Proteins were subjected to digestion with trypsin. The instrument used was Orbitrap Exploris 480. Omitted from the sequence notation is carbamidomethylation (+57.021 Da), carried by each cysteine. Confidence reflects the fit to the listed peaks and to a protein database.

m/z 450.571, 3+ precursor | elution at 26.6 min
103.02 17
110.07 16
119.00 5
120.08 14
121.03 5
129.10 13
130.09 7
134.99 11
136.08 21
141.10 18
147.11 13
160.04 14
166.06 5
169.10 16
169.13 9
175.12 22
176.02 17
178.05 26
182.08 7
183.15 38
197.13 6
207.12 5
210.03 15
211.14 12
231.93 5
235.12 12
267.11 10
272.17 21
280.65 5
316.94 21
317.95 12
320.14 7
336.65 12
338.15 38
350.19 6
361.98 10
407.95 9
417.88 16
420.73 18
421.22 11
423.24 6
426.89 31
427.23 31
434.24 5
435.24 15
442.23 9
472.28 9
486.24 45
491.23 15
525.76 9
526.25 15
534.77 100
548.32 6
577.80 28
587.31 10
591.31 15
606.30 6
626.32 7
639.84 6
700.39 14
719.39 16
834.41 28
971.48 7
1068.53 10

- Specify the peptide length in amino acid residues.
  Residue count: 12.

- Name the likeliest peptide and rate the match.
  APIPHDGNLYPR
Chance of being right: 99%

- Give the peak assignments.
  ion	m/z
imm H	110.07
imm Y	136.08
a2	141.10
b2	169.10
y1	175.12
y2	272.17
y11+++	426.89
y11+++ isotope	427.23
y3	435.24
y8++	486.24
y9-H2O++	525.76
y9-NH3++	526.25
y9++	534.77
y4	548.32
y10++	591.31
y11++	639.84
y6	719.39
y7	834.41
y8	971.48
y9	1068.53